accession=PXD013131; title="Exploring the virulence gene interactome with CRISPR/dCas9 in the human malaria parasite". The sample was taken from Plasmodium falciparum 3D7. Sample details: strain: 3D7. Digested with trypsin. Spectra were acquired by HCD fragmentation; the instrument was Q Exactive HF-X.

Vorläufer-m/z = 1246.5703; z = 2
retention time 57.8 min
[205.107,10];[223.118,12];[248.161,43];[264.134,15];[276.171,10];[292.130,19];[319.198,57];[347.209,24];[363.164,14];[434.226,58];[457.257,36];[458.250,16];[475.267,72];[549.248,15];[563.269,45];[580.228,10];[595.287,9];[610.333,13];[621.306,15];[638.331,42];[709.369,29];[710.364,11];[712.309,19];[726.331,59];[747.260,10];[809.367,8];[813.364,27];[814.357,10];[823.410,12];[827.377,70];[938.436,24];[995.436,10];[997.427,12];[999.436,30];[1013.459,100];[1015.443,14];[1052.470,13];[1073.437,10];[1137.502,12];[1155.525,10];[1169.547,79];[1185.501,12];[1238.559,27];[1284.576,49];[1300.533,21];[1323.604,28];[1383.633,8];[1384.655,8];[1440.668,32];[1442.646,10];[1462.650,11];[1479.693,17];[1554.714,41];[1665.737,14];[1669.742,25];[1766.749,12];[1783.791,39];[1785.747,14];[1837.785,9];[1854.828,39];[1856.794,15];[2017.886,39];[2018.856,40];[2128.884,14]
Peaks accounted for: none made
Assignment: not identified
Precursor neutral mass: 2491.126 Da